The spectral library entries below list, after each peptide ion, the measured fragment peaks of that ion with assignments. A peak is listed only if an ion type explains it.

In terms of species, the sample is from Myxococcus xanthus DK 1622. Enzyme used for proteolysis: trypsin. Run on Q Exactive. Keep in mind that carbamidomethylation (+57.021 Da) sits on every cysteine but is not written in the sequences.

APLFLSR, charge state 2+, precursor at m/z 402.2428
70.066   849 imm. P
86.097   1000 imm. L/I
112.087   37 imm. R-NH3
120.081   263 imm. F
141.102   304 a2
158.093   47 y1-NH3
169.097   239 b2
173.129   31 int(LS-CO)
175.119   218 y1
183.113   26 int(LS-H2O)
183.149   260 int(PL-CO)
201.123   37 int(LS)
211.144   154 int(PL)
233.165   41 int(LF-CO)
245.124   41 y2-NH3
261.159   34 int(LF)
262.151   34 y2
358.211   33 y3-NH3
366.723   175 y6++
375.235   139 y3
522.304   457 y4
635.387   357 y5
732.440   49 y6
Match confidence: 0.99

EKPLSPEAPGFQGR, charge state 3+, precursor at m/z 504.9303
120.081   232 imm. F
127.087   38 int(PG-CO)
155.082   131 int(PG)
169.097   47 b3-H2O++
175.119   143 y1
183.149   88 int(PL-CO)
185.092   59 int(SP)
199.108   65 int(PE-CO)
201.123   51 int(LS)
211.144   83 int(PL)
226.119   39 int(APG)
227.102   168 int(PE)
232.140   61 y2
240.135   147 b2-H2O
258.145   55 b2
298.140   142 int(PEA)
298.176   133 int(PLS)
314.135   59 int(SPE)
331.175   1000 y6++
360.199   97 y3
366.692   44 y7++
430.211   35 int(PGFQ)
450.270   34 b4-H2O
507.267   163 y4
564.289   582 y5
595.305   35 int(PLSPEA)
644.312   42 y6-NH3
661.342   848 y6
732.380   153 y7
763.405   72 b7-H2O
781.409   71 b7
852.445   22 b8
861.422   36 y8
958.469   33 y9
Match confidence: 0.99

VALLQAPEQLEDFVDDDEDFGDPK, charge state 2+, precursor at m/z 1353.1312
199.180   38 int(LL-CO)
200.103   46 int(QA)
226.155   107 y2-H2O
227.102   35 int(PE)
227.176   44 int(LL)
242.150   292 int(LQ)
244.166   1000 y2
284.197   572 b3
298.213   91 int(ALL)
313.186   120 int(LQA)
355.163   203 int(PEQ)
355.232   271 int(LLQ)
369.288   57 a4
397.282   154 b4
416.212   35 y4
426.271   133 int(ALLQ)
468.247   53 int(PEQL)
525.342   87 b5
563.283   124 y5
568.386   55 a6
579.357   33 b6-NH3
596.378   272 b6
597.285   100 int(PEQLE)
712.312   125 int(PEQLED)
807.342   33 y7
922.382   123 y8
950.539   42 b9
1037.403   103 y9
1055.447   96 y18++
1152.437   124 y10
1251.492   93 y11
1398.562   151 y12
1513.588   158 y13
1642.642   111 y14
1755.743   41 y15
1866.725   545 y16-NH3
2109.886   349 y18
2180.901   87 y19
Match confidence: 0.99

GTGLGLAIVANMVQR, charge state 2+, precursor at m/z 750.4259
143.118   163 int(GL-CO)
157.134   110 int(LA-CO)
159.076   83 b2
171.112   157 int(GL)
175.119   403 y1
185.129   160 int(LA)
198.088   276 b3-H2O
213.160   88 int(IV)
216.098   149 b3
228.134   147 int(VQ)
242.150   108 int(GLA)
368.193   109 b5-H2O
481.276   213 b6-H2O
552.314   287 b7-H2O
647.327   194 y5
665.397   92 b8-H2O
718.367   432 y6
817.435   812 y7
930.520   716 y8
1001.555   1000 y9
1114.645   161 y10
1171.662   488 y11
Match confidence: 0.99